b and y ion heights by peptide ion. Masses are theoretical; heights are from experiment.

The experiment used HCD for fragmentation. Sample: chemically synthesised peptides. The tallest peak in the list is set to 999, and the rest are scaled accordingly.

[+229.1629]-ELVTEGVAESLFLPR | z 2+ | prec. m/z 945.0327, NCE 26
175.119	70	y1
272.172	470	y2
359.213	569	b1
385.256	230	y3
472.297	609	b2
532.324	140	y4
571.365	999	b3
645.408	60	y5
672.413	240	b4
732.440	430	y6
801.456	509	b5
858.477	110	b6
932.520	280	y8
957.545	300	b7
1028.583	80	b8
1031.588	90	y9
1088.610	350	y10
1157.625	190	b9
1318.700	290	y12
1417.769	120	y13
1504.810	40	b12
1530.853	60	y14
1617.894	40	b13

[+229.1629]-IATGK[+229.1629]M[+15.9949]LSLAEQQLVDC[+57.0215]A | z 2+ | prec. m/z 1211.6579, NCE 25
250.086	40	y2
343.254	80	b1
365.113	40	y3
414.291	50	b2
464.181	30	y4
515.339	40	b3
577.265	50	y5
695.431	20	b9^2+
705.324	60	y6
730.949	40	b10^2+
795.470	50	b11^2+
833.382	60	y7
859.500	110	b12^2+
923.529	340	b13^2+
929.618	30	b5
962.425	30	y8
980.071	709	b14^2+
1029.605	999	b15^2+
1033.462	40	y9
1076.654	20	b6
1087.119	709	b16^2+
1146.546	20	y10
1167.134	280	b17^2+
1233.578	10	y11
1276.770	30	b8
1389.854	60	b9
1460.891	40	b10
1589.934	40	b11
1717.992	20	b12

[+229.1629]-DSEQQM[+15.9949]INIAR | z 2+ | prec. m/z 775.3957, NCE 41
175.119	999	y1
246.156	197	y2
345.197	592	b1
359.240	131	y3
432.229	276	b2
473.283	171	y4
561.272	749	b3
586.367	197	y5
689.330	683	b4
733.403	13	y6
817.389	579	b5
964.424	53	b6
1191.551	13	b8

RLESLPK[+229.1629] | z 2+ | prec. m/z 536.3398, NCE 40
270.192	70	b2
376.276	280	y1
399.235	230	b3
473.328	999	y2
486.267	110	b4
586.413	80	y3
599.351	130	b5
673.445	160	y4
696.404	40	b6
802.487	150	y5

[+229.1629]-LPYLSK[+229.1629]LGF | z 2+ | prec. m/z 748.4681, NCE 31
343.254	819	b1
440.307	20	b2
577.345	100	y8^2+
580.876	110	b6^2+
603.370	40	b3
637.418	150	b7^2+
665.929	90	b8^2+
693.450	50	y4
716.454	50	b4
780.482	130	y5
803.486	20	b5
893.566	80	y6
1056.629	40	y7
1153.682	999	y8

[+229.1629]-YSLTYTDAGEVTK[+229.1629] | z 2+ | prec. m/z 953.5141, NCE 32
376.276	390	y1
393.234	410	b1
477.323	999	y2
480.266	120	b2
576.392	90	y3
593.350	250	b3
694.397	130	b4
705.434	20	y4
762.456	80	y5
833.493	240	y6
857.461	80	b5
948.520	80	y7
958.508	50	b6
1049.568	130	y8
1073.535	210	b7
1144.572	40	b8
1212.631	130	y9
1313.679	220	y10
1330.636	70	b10
1429.705	170	b11
1513.795	120	y12
1530.753	50	b12

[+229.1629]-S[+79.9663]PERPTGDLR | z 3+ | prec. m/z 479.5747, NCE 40
175.119	230	y1
288.203	999	y2
329.680	30	y6^2+
390.186	30	b4^2+
397.169	100	b1
407.730	30	y7^2+
460.251	40	y4
472.251	10	y8^2+
520.778	60	y9^2+
561.299	40	y5
575.261	70	b8^2+
623.264	20	b3
658.352	150	y6